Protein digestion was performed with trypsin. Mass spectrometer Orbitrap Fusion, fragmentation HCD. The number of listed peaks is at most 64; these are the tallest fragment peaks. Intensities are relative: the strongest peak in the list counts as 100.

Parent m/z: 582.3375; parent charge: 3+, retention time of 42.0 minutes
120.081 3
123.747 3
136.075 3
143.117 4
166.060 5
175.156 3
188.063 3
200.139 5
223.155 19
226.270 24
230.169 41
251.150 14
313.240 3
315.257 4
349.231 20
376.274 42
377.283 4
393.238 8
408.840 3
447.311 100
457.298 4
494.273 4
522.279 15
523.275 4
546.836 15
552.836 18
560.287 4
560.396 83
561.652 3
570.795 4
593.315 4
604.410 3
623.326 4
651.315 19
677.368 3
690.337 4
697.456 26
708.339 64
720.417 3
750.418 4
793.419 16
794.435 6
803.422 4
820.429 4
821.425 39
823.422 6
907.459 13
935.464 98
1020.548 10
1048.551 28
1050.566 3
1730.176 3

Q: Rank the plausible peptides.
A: (tmt)-YEEGINIHLAK(tmt) (confident)

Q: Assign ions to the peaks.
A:
376.274 y1
447.311 y2
560.396 y3
697.456 y4
349.231 y4 2+
393.238 b1
522.279 b2
651.315 b3
708.339 b4
821.425 b5
935.464 b6
1048.551 b7
593.315 b8 2+
690.337 b4-H2O
803.422 b5-H2O
494.273 a2
623.326 a3
1020.548 a7
223.155 IH-CO internal
251.150 IH internal
136.075 Imm-Y
230.169 intact tag

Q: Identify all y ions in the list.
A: y1, y2, y3 and y4.

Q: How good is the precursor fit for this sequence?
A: The calculated m/z is 582.3381, so the error is -1.1 ppm.

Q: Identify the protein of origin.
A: Cleavage stimulation factor subunit 3 (CSTF3, Q12996), residues 193 to 203.

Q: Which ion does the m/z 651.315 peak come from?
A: The identity of the m/z 651.315 peak is b3: the first 3 residues (YEE), charge 1+.